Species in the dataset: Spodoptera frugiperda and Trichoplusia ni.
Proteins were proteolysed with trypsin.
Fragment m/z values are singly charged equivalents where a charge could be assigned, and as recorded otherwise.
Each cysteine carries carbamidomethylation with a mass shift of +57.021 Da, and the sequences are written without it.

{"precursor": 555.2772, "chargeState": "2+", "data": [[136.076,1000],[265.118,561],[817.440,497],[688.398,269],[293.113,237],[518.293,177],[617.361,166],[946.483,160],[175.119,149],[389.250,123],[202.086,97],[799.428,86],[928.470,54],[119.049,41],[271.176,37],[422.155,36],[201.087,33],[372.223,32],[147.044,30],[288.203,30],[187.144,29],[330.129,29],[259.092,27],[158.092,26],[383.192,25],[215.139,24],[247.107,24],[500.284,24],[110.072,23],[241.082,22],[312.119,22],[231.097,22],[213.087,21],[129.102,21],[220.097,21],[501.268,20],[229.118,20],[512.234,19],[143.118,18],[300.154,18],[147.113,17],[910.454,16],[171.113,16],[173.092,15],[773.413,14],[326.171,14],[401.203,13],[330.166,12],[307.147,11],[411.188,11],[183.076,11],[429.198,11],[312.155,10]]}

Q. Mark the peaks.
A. 175.12 (y1); 288.20 (y2); 389.25 (y3); 518.29 (y4); 617.36 (y5); 688.40 (y6); 817.44 (y7); 946.48 (y8); 293.11 (b2); 422.16 (b3); 158.09 (y1-NH3); 271.18 (y2-NH3); 372.22 (y3-NH3); 500.28 (y4-H2O); 501.27 (y4-NH3); 799.43 (y7-H2O); 928.47 (y8-H2O); 265.12 (a2); 143.12 (int(AV-CO)); 171.11 (int(AV)); 173.09 (int(EA-CO)); 183.08 (int(EA-H2O)); 187.14 (int(TI-CO)); 201.09 (int(EA)); 213.09 (int(ET-H2O)); 215.14 (int(TI)); 229.12 (int(VE)); 231.10 (int(ET)); 241.08 (int(EE-H2O)); 259.09 (int(EE)); 300.15 (int(EAV)); 312.12 (int(EEA-H2O)); 312.16 (int(VET-H2O)); 330.13 (int(EEA)); 330.17 (int(VET)); 401.20 (int(AVET)); 429.20 (int(EEAV)); 136.08 (imm(Y))

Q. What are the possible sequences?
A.
* YEEAVETIR (confidence 0.99)